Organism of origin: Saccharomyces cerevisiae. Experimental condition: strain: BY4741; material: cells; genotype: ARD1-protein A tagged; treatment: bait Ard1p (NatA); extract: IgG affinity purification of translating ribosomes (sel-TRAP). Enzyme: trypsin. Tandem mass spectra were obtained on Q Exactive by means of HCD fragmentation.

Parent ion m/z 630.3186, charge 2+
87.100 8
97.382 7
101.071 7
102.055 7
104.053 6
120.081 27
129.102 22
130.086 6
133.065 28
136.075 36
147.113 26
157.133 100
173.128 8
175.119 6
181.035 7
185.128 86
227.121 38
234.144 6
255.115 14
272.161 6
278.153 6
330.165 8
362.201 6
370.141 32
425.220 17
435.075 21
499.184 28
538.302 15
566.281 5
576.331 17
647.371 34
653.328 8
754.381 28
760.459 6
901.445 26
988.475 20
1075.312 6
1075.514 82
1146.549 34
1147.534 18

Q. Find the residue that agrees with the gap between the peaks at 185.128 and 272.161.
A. Measured gap 87.033 versus residue mass 87.032: a match to serine (S).

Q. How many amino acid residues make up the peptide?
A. Peptide length = 11 residues.

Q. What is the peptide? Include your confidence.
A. IASSFTDLFMK
Certainty: 0.99

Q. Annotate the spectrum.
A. 147.113 [y1]; 278.153 [y2]; 425.220 [y3]; 538.302 [y4]; 653.328 [y5]; 754.381 [y6]; 901.445 [y7]; 988.475 [y8]; 1075.514 [y9]; 1146.549 [y10]; 185.128 [b2]; 272.161 [b3]; 129.102 [y1-18]; 130.086 [y1-17]; 157.133 [a2]; 330.165 [int. TDL]; 104.053 [imm. M]; 120.081 [imm. F]

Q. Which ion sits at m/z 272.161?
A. m/z 272.161 = b3; the first 3 residues (IAS), charge 1+.